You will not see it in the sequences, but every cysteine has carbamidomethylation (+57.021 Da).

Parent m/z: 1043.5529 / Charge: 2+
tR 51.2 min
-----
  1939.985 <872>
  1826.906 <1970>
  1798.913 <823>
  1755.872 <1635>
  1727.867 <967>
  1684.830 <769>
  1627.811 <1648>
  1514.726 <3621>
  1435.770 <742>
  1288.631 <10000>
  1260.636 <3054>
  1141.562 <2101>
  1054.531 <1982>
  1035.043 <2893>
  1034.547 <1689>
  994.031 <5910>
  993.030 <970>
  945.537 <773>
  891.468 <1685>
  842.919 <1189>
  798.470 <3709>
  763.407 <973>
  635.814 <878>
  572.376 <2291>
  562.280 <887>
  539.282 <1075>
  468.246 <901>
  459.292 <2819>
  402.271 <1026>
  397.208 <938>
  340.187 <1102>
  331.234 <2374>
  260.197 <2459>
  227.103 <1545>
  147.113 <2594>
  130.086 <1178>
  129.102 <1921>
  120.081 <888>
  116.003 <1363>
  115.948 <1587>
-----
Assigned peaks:
y1 +K: 147.11
y2 +L: 260.20
y3 +A: 331.23
y4 +A: 402.27
y5 +G: 459.29
y6 +L: 572.38
y8 +PE: 798.47
y9 +F: 945.54
b7: 763.41
b8 +Q: 891.47
b9 +Y: 1054.53
b10 +S: 1141.56
b11 +F: 1288.63
b13 +PE: 1514.73
b14 +L: 1627.81
b15 +G: 1684.83
b15^2: 842.92
b16 +A: 1755.87
b17 +A: 1826.91
b18 +L: 1939.99
y1-H2O: 129.10
y1-NH3: 130.09
b10-H2O^2: 562.28
b11-H2O^2: 635.81
a11: 1260.64
a16: 1727.87
a17: 1798.91
p-H2O^2: 1034.55
p-NH3^2: 1035.04
internal PE: 227.10
internal PEL: 340.19
internal PELG: 397.21
internal PELGA: 468.25
internal PELGAA: 539.28
imm F: 120.08
Possible identities:
* RTLATGYQYSFPELGAALK (very high)
Elemental formula: C96H148N24O28 | Precursor mass error: +0.8 ppm | Backbone bonds with an ion: 11 of 18 | Source protein: Epimerase family protein SDR39U1 (SDR39U1, Q9NRG7) | Species: Homo sapiens | Order not shown by the fragments: R1-Y7, P12-E13

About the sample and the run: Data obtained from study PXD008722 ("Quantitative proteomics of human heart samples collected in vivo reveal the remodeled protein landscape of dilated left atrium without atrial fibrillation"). The sample was obtained from Homo sapiens. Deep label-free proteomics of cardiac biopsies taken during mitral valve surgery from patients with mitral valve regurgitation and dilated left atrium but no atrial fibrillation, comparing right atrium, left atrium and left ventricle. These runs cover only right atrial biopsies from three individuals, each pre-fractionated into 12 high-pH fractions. The sample: material: right atrium biopsy; clinical group: mitral valve regurgitation; fraction: 5. Digested with trypsin. How were the spectra acquired? On Q Exactive, using HCD.